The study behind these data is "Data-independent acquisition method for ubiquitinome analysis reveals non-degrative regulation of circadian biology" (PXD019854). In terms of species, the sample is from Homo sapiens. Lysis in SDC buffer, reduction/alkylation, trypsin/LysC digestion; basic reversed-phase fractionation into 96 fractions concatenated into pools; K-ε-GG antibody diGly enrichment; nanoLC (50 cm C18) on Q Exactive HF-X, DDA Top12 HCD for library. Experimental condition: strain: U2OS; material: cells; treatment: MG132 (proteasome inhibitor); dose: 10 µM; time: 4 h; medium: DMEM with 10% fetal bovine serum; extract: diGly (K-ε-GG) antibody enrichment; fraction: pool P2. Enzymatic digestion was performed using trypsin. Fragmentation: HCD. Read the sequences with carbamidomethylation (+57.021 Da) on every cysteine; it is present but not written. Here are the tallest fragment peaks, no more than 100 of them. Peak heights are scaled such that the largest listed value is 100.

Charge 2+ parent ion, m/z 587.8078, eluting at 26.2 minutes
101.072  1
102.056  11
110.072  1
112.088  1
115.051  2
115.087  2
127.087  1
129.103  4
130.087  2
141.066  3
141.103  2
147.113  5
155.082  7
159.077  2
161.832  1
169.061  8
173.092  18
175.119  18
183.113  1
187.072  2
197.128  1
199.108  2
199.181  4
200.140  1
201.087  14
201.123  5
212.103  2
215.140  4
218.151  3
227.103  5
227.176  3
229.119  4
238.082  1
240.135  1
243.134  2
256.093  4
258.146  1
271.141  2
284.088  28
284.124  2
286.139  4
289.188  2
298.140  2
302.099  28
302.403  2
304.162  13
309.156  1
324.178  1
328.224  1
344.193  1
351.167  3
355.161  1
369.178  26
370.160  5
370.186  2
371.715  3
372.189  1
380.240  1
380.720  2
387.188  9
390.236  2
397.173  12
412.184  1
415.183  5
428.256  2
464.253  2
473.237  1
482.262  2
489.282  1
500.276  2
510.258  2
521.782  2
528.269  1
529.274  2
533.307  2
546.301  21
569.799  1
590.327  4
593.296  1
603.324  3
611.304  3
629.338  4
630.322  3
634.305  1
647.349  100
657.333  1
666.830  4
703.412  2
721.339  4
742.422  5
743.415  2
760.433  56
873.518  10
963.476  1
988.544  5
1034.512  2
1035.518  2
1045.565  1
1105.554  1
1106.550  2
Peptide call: EGDLLTK(+114.04)ER
Match probability: 99%
Other contenders: n/a
Modified residues: a diglycine remnant of ubiquitin on K7; Elemental formula: C48H83N15O19; Calculated monoisotopic mass: 1173.5990 Da; Neutral mass: 1173.601 Da
Matched peaks:
175.119	y1
304.162	y2
546.301	y3
647.349	y4
324.178	y4++
760.433	y5
380.720	y5++
873.518	y6
988.544	y7
1045.565	y8
187.072	b2
302.099	b3
415.183	b4
528.269	b5
529.274	y3-NH3
629.338	y4-H2O
630.322	y4-NH3
742.422	y5-H2O
371.715	y5-H2O++
428.256	y6-H2O++
169.061	b2-H2O
284.088	b3-H2O
397.173	b4-H2O
510.258	b5-H2O
611.304	b6-H2O
102.056	a1
159.077	a2
387.188	a4
500.276	a5
197.128	LT-H2O internal
199.181	LL-CO internal
201.123	DL-CO internal
215.140	LT internal
227.176	LL internal
229.119	DL internal
286.139	GDL internal
328.224	LLT internal
344.193	TK(+114.04) internal
372.189	K(+114.04)E internal
473.237	TK(+114.04)E internal
112.088	imm(R-NH3)